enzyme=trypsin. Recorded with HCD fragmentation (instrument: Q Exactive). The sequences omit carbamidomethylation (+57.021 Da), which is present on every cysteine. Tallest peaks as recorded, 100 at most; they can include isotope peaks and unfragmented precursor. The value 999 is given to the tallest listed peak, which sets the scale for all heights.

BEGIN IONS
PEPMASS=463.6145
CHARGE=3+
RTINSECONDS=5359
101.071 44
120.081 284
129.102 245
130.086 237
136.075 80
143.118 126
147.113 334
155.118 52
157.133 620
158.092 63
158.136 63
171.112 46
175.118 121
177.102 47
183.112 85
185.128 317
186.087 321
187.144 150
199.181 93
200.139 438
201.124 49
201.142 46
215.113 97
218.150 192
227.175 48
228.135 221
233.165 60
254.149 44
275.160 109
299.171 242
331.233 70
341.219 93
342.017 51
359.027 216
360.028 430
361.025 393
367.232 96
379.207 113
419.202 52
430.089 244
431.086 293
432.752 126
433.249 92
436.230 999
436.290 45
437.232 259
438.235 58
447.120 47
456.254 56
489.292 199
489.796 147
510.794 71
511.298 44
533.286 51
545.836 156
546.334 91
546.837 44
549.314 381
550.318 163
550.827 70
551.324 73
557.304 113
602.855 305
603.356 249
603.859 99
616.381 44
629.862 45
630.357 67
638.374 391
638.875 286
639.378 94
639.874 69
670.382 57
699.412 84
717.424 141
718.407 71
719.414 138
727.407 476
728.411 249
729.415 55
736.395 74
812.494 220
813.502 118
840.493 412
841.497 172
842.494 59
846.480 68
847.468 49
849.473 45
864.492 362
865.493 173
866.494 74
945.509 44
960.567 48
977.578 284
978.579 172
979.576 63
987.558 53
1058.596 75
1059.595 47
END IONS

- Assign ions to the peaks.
  120.081 → imm(F)
129.102 → y1-H2O
130.086 → y1-NH3
147.113 → y1
157.133 → a2
158.136 → a2 M+1
185.128 → b2
200.139 → y2-H2O
201.124 → y2-NH3
201.142 → y2-H2O M+1
218.150 → y2
299.171 → b3
331.233 → y3
341.219 → internal-NLL
432.752 → y7(2+)
433.249 → y7(2+) M+1
489.292 → y8(2+)
489.796 → y8(2+) M+1
545.836 → y9(2+)
546.334 → y9(2+) M+1
546.837 → y9(2+) M+2
602.855 → y10(2+)
603.356 → y10(2+) M+1
603.859 → y10(2+) M+2
616.381 → y5
629.862 → y11-NH3(2+)
638.374 → y11(2+)
638.875 → y11(2+) M+1
639.378 → y11(2+) M+2
639.874 → y11(2+) M+3
699.412 → y6-H2O
717.424 → y6
846.480 → y7-H2O
847.468 → y7-NH3
864.492 → y7
865.493 → y7 M+1
866.494 → y7 M+2
977.578 → y8
978.579 → y8 M+1
979.576 → y8 M+2
1058.596 → b9
1059.595 → b9 M+1

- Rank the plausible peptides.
  - LANLLFTRELAK (very high)

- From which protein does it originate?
  Retinol dehydrogenase 12 (Rdh12, Q8BYK4), residues 205 to 216.

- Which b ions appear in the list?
  b2, b3 and b9.